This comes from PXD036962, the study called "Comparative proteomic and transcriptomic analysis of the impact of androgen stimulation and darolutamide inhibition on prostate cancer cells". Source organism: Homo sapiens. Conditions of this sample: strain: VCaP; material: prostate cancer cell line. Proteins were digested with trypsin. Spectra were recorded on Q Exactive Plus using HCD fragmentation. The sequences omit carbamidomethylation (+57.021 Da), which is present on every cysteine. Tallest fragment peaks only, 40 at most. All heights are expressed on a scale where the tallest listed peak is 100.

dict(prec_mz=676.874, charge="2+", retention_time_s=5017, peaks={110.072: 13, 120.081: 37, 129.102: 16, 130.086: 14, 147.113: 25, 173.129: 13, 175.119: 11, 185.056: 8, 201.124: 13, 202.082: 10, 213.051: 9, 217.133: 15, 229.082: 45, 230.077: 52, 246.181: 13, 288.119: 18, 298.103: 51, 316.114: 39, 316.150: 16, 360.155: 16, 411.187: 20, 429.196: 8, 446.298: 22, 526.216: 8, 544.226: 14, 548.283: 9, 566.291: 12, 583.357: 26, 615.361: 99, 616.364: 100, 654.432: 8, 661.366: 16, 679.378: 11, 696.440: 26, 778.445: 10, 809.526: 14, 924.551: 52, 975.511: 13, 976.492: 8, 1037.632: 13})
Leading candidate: [+27.9949]-EASIDILHSIVK
Match probability: 85%
Also possible: none close
Chemical formula: C60H101N15O20
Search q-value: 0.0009
Taxon: Homo sapiens
Order not fixed by the main ion series: E1-A2, S9-I10
Matched peaks: 147.113 = y1; 246.181 = y2; 446.298 = y4; 583.357 = y5; 696.440 = y6; 809.526 = y7; 924.551 = y8; 1037.632 = y9; 229.082 = b2; 316.114 = b3; 429.196 = b4; 544.226 = b5; 129.102 = y1-18; 130.086 = y1-17; 298.103 = b3-18; 411.187 = b4-18; 526.216 = b5-18; 288.119 = a3; 173.129 = internal-SI-28; 201.124 = internal-SI; 316.150 = internal-SID; 110.072 = H immonium